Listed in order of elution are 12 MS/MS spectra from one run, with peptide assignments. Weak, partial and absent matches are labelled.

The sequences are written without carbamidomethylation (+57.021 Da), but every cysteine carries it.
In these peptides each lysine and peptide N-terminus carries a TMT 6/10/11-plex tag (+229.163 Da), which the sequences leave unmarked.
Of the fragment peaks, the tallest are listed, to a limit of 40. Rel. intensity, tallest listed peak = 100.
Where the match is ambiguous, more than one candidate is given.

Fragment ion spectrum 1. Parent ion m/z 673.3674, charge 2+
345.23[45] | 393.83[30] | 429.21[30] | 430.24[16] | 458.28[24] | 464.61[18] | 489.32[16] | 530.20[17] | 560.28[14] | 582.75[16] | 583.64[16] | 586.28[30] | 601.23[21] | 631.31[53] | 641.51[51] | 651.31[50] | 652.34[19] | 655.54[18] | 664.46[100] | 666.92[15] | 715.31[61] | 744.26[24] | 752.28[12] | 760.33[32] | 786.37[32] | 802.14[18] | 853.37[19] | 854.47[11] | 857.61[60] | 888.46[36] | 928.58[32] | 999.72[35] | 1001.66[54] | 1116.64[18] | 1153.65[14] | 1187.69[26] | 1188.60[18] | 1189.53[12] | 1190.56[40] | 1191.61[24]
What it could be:
- DLQEAAAATAR - 99%
Mods: only the fixed ones; Monoisotopic mass: 1344.7200 Da; Matched intensity: 54%; Bonds covered: 8 of 10
Peaks accounted for: 489.32 y5; 560.28 y6; 631.31 y7; 760.33 y8; 888.46 y9; 1001.66 y10; 345.23 b1; 458.28 b2; 586.28 b3; 715.31 b4; 786.37 b5; 857.61 b6; 928.58 b7; 999.72 b8; 1153.65 b10-H2O; 664.46 prec-H2O(2+)

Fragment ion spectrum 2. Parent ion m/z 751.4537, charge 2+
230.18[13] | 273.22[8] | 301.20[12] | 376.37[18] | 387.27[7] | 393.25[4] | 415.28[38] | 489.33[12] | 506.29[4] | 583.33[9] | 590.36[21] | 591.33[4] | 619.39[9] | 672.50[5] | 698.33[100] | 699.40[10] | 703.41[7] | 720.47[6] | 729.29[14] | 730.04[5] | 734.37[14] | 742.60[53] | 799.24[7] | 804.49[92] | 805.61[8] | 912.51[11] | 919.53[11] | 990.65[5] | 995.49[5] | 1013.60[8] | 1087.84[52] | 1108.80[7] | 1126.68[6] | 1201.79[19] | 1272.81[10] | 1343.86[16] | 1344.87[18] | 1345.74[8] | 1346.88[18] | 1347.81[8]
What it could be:
- ANPADTLTLK - 99%
Mods: only the fixed ones; Monoisotopic mass: 1500.8917 Da; Matched intensity: 76%; Bonds covered: 9 of 9
Peaks accounted for: 376.37 y1; 489.33 y2; 590.36 y3; 703.41 y4; 804.49 y5; 919.53 y6; 990.65 y7; 1087.84 y8; 1201.79 y9; 301.20 b1; 415.28 b2; 583.33 b4; 698.33 b5; 912.51 b7; 1013.60 b8; 1126.68 b9; 995.49 b8-H2O; 273.22 a1; 387.27 a2; 742.60 prec-H2O(2+); 591.33 y3 M+1; 699.40 b5 M+1; 805.61 y5 M+1

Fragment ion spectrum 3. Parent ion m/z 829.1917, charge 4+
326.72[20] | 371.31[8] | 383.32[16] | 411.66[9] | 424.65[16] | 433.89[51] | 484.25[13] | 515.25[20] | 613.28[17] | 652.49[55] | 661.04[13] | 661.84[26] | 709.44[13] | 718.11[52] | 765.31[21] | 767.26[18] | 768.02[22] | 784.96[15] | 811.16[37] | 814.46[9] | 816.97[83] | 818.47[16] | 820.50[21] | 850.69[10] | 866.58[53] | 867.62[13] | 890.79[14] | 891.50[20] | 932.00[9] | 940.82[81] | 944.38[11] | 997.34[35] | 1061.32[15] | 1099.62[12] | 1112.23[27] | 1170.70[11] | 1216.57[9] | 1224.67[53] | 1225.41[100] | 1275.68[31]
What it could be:
- GVEHLTPETQIVLVCTHANGTVDEIPVR - 98%
Mods: only the fixed ones; Monoisotopic mass: 3312.7339 Da; Matched intensity: 67%; Bonds covered: 14 of 27
Peaks accounted for: 371.31 y3; 484.25 y4; 613.28 y5; 1099.62 y10; 1170.70 y11; 784.96 y14(2+); 890.79 y16(2+); 940.82 y17(2+); 997.34 y18(2+); 1061.32 y19(2+); 1224.67 y22(2+); 816.97 y22(3+); 850.69 y23(3+); 515.25 b3; 652.49 b4; 326.72 b4(2+); 765.31 b5; 383.32 b5(2+); 866.58 b6; 433.89 b6(2+); 661.84 b10(2+); 718.11 b11(2+); 767.26 b12(2+); 944.38 b24(3+) or b15-H2O(2+); 867.62 b6 M+1

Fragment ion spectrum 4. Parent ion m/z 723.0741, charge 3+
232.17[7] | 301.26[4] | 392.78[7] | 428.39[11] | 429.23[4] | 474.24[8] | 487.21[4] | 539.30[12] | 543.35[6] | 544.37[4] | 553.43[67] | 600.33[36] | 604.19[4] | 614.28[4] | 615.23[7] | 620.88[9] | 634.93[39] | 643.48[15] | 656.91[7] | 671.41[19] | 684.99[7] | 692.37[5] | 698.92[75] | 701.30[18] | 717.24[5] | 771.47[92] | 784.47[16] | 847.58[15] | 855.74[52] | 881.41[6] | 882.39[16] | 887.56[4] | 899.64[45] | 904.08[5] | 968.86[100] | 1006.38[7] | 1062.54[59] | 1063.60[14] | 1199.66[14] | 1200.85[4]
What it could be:
- TLVAGLALHYQPAELEGR - 99%
Mods: only the fixed ones; Monoisotopic mass: 2166.2000 Da; Matched intensity: 89%; Bonds covered: 12 of 17
Peaks accounted for: 232.17 y2; 474.24 y4; 771.47 y7; 899.64 y8; 1062.54 y9; 1199.66 y10; 600.33 y10(2+); 656.91 y11(2+); 692.37 y12(2+); 543.35 b3; 614.28 b4; 671.41 b5; 784.47 b6; 855.74 b7; 428.39 b7(2+); 553.43 b9(2+); 634.93 b10(2+); 698.92 b11(2+); 847.58 b14(2+); 904.08 b15(2+); 881.41 y8-H2O; 882.39 y8-NH3; 643.48 a5; 968.86 b16(2+) or b8; 717.24 prec-H2O(3+); 1063.60 y9 M+1; 1200.85 y10 M+1

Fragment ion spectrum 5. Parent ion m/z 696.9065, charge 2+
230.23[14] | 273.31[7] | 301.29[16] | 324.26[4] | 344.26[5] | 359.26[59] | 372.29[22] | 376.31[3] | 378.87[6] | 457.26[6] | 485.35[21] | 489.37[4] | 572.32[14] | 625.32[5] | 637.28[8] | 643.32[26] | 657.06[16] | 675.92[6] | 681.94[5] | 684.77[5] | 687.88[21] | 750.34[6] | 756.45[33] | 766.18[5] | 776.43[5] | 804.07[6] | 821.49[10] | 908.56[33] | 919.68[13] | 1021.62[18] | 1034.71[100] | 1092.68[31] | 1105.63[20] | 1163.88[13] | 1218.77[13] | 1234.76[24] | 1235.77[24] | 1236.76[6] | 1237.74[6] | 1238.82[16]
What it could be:
- AALSALYDALR - 99%
Mods: only the fixed ones; Monoisotopic mass: 1391.7976 Da; Matched intensity: 73%; Bonds covered: 10 of 10
Peaks accounted for: 359.26 y3; 637.28 y5; 750.34 y6; 821.49 y7; 908.56 y8; 1021.62 y9; 1092.68 y10; 301.29 b1; 372.29 b2; 485.35 b3; 572.32 b4; 643.32 b5; 756.45 b6; 919.68 b7; 1034.71 b8; 1105.63 b9; 1218.77 b10; 625.32 b5-H2O; 273.31 a1; 344.26 a2; 687.88 prec-H2O(2+)

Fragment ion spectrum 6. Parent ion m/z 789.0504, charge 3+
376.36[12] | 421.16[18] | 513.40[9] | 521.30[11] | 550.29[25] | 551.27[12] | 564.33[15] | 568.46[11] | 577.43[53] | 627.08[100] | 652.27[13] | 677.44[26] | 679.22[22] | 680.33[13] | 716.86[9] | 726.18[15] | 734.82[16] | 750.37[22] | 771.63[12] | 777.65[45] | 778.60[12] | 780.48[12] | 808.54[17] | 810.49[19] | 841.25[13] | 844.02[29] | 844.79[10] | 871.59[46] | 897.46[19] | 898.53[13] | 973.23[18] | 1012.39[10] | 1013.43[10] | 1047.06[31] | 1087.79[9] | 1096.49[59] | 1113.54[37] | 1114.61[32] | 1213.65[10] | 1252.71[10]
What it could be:
- QYMGTSQQVTDFAEEFVR - 99%
Mods: only the fixed ones; Monoisotopic mass: 2364.1259 Da; Matched intensity: 67%; Bonds covered: 12 of 17
Peaks accounted for: 421.16 y3; 550.29 y4; 679.22 y5; 750.37 y6; 1012.39 y8; 1113.54 y9; 521.30 b2; 652.27 b3; 810.49 b5; 513.40 b7(2+); 577.43 b8(2+); 1252.71 b9; 627.08 b9(2+); 677.44 b10(2+); 808.54 b12(2+); 844.02 b13(2+); 973.23 b15(2+); 1096.49 b17(2+); 734.82 y12(2+) or b11(2+); 897.46 y7 or b6; 551.27 y4 M+1; 680.33 y5 M+1; 1114.61 y9 M+1

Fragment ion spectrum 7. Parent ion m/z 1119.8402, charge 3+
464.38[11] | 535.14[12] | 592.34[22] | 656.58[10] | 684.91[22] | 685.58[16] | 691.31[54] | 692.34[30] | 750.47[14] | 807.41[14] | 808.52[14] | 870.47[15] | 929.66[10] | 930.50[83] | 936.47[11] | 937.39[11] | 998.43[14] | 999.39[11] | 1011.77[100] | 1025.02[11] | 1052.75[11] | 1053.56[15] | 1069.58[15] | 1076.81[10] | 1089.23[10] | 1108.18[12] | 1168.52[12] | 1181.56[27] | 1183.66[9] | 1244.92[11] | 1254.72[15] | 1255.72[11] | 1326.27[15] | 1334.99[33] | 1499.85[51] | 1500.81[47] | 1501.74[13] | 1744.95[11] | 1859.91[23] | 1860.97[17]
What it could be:
- QAGGAAGGAGAAGGAGGMPFGMGGMGGMGGMPFGGASR - 90%
Mods: only the fixed ones; Monoisotopic mass: 3356.4933 Da; Matched intensity: 44%; Bonds covered: 10 of 37
Peaks accounted for: 691.31 y7; 936.47 y10; 1181.56 y13; 929.66 y20(2+); 1052.75 y23(2+); 1244.92 y29(2+); 870.47 b9; 464.38 b10(2+); 998.43 b11; 1069.58 b12; 1183.66 b14; 592.34 b14(2+); 1254.72 b15; 1499.85 b18; 750.47 b18(2+); 1089.23 b25(2+); 656.58 b16(2+) or y14(2+); 685.58 b6 or y15(2+); 692.34 y7 M+1; 999.39 b11 M+1; 1255.72 b15 M+1

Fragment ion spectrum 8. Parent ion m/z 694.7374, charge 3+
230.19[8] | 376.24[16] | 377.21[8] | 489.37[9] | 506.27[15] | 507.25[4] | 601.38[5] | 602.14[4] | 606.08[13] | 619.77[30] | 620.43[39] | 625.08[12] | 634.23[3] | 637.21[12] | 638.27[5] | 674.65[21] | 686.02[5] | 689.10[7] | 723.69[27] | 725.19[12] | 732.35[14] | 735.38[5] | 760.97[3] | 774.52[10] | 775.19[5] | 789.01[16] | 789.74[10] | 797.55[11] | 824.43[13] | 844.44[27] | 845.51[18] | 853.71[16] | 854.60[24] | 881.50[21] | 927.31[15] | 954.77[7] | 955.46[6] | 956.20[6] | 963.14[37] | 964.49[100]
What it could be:
- FEMPFKPLVVNFR - 99%
Mods: only the fixed ones; Monoisotopic mass: 2081.1902 Da; Matched intensity: 39%; Bonds covered: 9 of 12
Peaks accounted for: 634.23 y5; 844.44 y7; 601.38 y8(2+); 723.69 y10(2+); 789.01 y11(2+); 853.71 y12(2+); 506.27 b2; 637.21 b3; 881.50 b5; 619.77 b6(2+); 725.19 b8(2+); 774.52 b9(2+); 824.43 b10(2+); 954.77 b12(2+); 507.25 b2 M+1; 638.27 b3 M+1; 845.51 y7 M+1

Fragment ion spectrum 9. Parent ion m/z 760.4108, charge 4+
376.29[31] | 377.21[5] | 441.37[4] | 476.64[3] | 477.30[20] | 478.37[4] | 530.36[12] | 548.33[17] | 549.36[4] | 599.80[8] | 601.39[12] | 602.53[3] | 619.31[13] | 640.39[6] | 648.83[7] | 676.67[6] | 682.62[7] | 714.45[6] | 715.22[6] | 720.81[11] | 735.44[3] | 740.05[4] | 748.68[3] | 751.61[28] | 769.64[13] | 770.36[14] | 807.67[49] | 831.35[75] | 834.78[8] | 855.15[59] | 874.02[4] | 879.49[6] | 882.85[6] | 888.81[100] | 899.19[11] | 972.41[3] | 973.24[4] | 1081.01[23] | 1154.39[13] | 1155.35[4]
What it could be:
- KAPFEM[+15.9949]TPYQEFTDFLAATK - 99%
Mods: oxidation on M6; Monoisotopic mass: 3037.6079 Da; Matched intensity: 32%; Bonds covered: 9 of 19
Peaks accounted for: 376.29 y1; 477.30 y2; 548.33 y3; 619.31 y4; 879.49 y6; 770.36 b9(2+); 899.19 b11(2+); 972.41 b12(2+); 1081.01 b14(2+); 1154.39 b15(2+); 530.36 y3-H2O; 601.39 y4-H2O; 714.45 y5-H2O; 377.21 y1 M+1; 478.37 y2 M+1; 549.36 y3 M+1; 602.53 y4-H2O M+1

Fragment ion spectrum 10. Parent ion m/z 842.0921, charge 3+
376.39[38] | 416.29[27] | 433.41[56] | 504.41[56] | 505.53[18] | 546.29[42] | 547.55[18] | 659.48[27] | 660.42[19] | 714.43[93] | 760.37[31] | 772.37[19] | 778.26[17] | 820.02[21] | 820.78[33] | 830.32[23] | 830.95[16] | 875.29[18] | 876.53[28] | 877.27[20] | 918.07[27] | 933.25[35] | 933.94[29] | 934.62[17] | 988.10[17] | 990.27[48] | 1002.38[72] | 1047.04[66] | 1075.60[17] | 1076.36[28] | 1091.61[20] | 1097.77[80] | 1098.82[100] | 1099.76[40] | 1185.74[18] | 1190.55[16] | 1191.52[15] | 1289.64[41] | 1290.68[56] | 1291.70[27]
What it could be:
- WPQDFGMADLELDSWQK - 90%
Mods: only the fixed ones; Monoisotopic mass: 2523.2510 Da; Matched intensity: 16%; Bonds covered: 6 of 16
Peaks accounted for: 376.39 y1; 504.41 y2; 416.29 b1; 1091.61 b7; 760.37 b11(2+); 918.07 b14(2+); 505.53 y2 M+1

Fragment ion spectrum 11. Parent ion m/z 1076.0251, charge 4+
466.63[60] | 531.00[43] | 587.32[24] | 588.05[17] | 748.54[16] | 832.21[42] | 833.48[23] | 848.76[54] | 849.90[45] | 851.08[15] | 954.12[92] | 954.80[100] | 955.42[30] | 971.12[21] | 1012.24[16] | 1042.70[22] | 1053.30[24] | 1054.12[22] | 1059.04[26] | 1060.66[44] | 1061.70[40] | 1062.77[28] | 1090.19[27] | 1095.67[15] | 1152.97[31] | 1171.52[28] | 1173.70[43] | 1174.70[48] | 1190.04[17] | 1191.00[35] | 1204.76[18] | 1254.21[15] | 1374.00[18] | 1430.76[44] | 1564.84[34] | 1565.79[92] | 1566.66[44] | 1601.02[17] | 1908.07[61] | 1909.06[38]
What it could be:
- AVSMTLVELPTANPAQAVTASIPLPNEAM[+15.9949]CPDDQSTCR - 60%
- none of these - 40%
Peaks accounted for: 848.76 y14(2+); 954.12 y16(2+); 1564.84 y29(2+); 1908.07 y35(2+); 1060.66 b8; 531.00 b8(2+); 1173.70 b9; 587.32 b9(2+); 1012.24 b18(2+); 1042.70 b8-H2O

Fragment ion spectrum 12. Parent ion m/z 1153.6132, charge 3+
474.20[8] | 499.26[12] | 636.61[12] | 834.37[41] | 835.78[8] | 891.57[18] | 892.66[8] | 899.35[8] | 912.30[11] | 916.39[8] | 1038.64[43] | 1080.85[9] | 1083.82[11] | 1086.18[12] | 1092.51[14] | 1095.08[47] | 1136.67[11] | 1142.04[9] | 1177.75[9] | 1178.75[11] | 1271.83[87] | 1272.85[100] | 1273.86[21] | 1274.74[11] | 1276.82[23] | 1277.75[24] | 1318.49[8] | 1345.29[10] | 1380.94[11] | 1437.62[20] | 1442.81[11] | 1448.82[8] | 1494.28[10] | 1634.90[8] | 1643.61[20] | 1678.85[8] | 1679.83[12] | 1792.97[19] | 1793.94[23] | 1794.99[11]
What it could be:
- GVIPDGFYVVGDTENPQGLPFQQAIIEAVR - 90%
Mods: only the fixed ones; Monoisotopic mass: 3457.8085 Da; Matched intensity: 49%; Bonds covered: 9 of 29
Peaks accounted for: 474.20 y4; 1271.83 y11; 636.61 y11(2+); 834.37 y15(2+); 1092.51 y20(2+); 1142.04 y21(2+); 1272.85 y23(2+); 499.26 b3; 1177.75 b9; 1276.82 b10; 1448.82 b12; 1678.85 b14; 1792.97 b15; 1793.94 b15 M+1

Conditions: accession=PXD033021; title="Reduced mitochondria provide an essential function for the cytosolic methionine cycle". Sample source (organism): Paratrimastix pyriformis. Experimental condition: material: cells; tmt channels: differential centrifugation subcellular fractions (LOPIT). Protease: trypsin. MS2 spectra: CID, acquired on Orbitrap Fusion. Fragments were measured at unit resolution, so match them within 0.5 m/z.